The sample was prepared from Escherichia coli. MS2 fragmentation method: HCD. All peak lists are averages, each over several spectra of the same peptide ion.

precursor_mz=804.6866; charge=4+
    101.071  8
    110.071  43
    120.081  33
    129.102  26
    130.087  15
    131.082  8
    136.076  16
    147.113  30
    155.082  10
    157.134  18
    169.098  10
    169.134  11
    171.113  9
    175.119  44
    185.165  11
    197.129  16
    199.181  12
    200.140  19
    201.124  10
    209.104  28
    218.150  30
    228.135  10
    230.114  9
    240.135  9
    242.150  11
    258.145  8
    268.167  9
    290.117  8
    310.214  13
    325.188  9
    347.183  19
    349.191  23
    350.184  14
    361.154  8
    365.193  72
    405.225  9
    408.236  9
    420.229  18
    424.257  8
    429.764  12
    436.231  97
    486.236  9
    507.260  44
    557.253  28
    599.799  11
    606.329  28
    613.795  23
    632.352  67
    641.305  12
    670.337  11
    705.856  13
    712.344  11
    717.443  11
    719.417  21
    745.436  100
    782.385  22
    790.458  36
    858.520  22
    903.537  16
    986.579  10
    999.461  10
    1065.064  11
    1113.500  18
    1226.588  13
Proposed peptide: NLHAPVIIAGTPGTFTHAGTENLLALVSAMAK - 0.99
Explained intensity: 75% | Cleavages seen: 17 of 31 | Protein: D-tagatose-1,6-bisphosphate aldolase subunit GatY (gatY, P0C8J6) | Taxon: Escherichia coli | Residues the ladder does not order: N1-L2, P5-V6, A9-G10, P12-L23
Explained peaks:
b7	745.44
b4	436.23
b3	365.19
b6	632.35
y5	507.26
immonium H	110.07
y8	790.46
immonium F	120.08
y2	218.15
y1	147.11
y6	606.33
int(HA)	209.10
y1-H2O	129.10
y3	349.19
b8	858.52
y7	719.42
a2	200.14
b3-H2O	347.18
y4	420.23
y9	903.54
int(PV)	197.13
y1-NH3	130.09
int(PVI)	310.21
int(PGTFTH)	641.31
b8++	429.76
int(IAG)	242.15
a7	717.44
int(PV-CO)	169.13
y21++	1065.06
int(PG)	155.08
y2-NH3	201.12
b2	228.14
b10	986.58
int(AP)	169.10
int(VSA-H2O)	240.14
a4	408.24
int(AGT)	230.11
int(APV)	268.17
int(HAPV)	405.23
int(SAM)	290.12
int(SAMA)	361.15
int(VSA)	258.15